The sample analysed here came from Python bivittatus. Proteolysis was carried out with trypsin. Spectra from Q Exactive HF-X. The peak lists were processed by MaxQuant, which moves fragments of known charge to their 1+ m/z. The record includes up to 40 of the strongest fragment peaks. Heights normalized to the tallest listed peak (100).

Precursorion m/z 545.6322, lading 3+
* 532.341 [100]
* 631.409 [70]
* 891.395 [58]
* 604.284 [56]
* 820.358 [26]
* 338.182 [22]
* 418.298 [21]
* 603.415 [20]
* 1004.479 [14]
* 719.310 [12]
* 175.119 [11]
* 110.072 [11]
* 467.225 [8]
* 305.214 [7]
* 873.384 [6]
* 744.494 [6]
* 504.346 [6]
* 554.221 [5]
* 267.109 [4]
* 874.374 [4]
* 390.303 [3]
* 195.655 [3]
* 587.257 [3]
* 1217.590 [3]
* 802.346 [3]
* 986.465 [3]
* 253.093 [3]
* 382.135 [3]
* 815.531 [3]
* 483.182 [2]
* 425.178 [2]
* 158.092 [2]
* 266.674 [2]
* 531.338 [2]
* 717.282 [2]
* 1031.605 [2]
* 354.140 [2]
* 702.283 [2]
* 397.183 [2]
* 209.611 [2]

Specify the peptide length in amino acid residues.
The peptide has 11 residues.

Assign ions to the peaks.
ion	m/z
y_1 +R	175.119
y_2 +Y	338.182
y_3 +E	467.225
y_4 +H	604.284
y_5 +D	719.310
y_6 +T	820.358
y_7 +A	891.395
y_8 +I	1004.479
y_10 +NV	1217.590
b_1 +[TMTpro]-L	418.298
b_2 +N	532.341
b_3 +V	631.409
b_4 +I	744.494
b_5 +A	815.531
b_7 +TD	1031.605
y_1-NH3	158.092
y_4-NH3	587.257
y_5-NH3	702.283
y_6-H2O	802.346
y_7-H2O	873.384
y_7-NH3	874.374
y_8-H2O	986.465
a_1	390.303
a_2	504.346
a_3	603.415
int. DH	253.093
int. HE	267.109
int. TDH	354.140
int. DHE	382.135
int. ATDH	425.178
int. TDHE	483.182
immonium H	110.072
whole tag	305.214

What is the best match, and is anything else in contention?
[TMTpro]-LNVIATDHEYR
Assignment confidence: 0.99
Also possible: none close

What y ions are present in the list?
y1, y2, y3, y4, y5, y6, y7, y8 and y10.

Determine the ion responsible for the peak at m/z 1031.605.
The ion observed at m/z 1031.605 is b_7. It represents the first 7 residues (LNVIATD), charge 1+.

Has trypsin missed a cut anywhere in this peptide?
No.